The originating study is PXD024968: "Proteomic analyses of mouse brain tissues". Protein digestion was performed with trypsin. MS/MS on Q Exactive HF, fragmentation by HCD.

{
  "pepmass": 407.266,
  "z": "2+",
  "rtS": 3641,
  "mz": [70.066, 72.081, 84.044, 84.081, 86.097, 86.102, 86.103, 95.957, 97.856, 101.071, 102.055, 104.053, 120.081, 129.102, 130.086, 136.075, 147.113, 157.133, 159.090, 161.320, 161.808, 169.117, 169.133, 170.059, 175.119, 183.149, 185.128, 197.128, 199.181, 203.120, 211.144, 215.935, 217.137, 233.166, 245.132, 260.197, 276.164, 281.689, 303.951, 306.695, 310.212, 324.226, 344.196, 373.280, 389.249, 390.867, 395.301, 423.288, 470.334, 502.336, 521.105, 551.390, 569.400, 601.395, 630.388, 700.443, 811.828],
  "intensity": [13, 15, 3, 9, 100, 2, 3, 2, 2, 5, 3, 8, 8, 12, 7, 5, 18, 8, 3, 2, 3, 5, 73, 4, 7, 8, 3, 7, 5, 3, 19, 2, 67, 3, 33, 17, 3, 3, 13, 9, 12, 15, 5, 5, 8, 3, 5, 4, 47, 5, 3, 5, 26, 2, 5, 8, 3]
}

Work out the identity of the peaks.
86.097 = imm L/I, 169.133 = VP-CO internal, 217.137 = a(2)+, 470.334 = y(4)+, 245.132 = b(2)+, 569.400 = y(5)+, 211.144 = PL internal, 147.113 = y(1)+, 260.197 = y(2)+, 324.226 = PLL internal, 72.081 = imm V, 70.066 = imm P, 129.102 = y(1)-H2O+, 310.212 = VPL internal, 84.081 = imm K-NH3, 700.443 = y(6)+, 183.149 = PL-CO internal, 104.053 = imm M, 197.128 = VP internal, 130.086 = y(1)-NH3+, 373.280 = y(3)+, 344.196 = b(3)+

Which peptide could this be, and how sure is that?
  LMVPLLK, 99%

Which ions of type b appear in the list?
b2 and b3.

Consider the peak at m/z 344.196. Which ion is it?
m/z 344.196 is identified as b(3)+, representing the first 3 residues (LMV), charge 1+.